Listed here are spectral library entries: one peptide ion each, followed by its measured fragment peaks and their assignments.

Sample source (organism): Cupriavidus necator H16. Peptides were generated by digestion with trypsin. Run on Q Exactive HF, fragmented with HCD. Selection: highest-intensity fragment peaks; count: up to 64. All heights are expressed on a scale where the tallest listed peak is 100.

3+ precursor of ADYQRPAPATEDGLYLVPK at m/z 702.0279
147.113 25 y1+
159.077 12 a2+
169.097 17 int PA
171.113 8 int GL
171.149 9
173.129 16
175.119 14
183.113 12
187.071 11 b2+
199.144 8
200.139 14
201.124 14
203.103 7
210.047 17
213.088 8
215.139 8
226.119 10
226.155 14 y2-H2O+
228.134 13
244.166 100 y2+
252.134 10 int PAT-H2O
254.151 7
258.109 9
270.145 7 int PAT
297.156 11
343.234 17 y3+
382.245 9
410.240 10
481.276 7
562.285 8
616.325 9
619.381 16 y5+
634.295 21 b5+
658.799 8
661.361 8
675.343 10
686.811 8 b13++
732.366 8
733.829 9
759.403 10
774.388 13 a7+
785.365 25 b7-NH3+
789.489 15 y7+
790.374 12
802.385 56 b7+
824.401 16
839.910 13
874.960 8
904.516 28 y8+
918.452 7
923.469 11
931.509 15
942.482 10 a9+
953.468 12
970.466 37 b9+
981.544 7
994.509 19
997.494 10
1033.562 12 y9+
1034.548 12
1071.522 11 b10+
1107.590 8
1134.606 10 y10+
1205.610 7
ID confidence: confident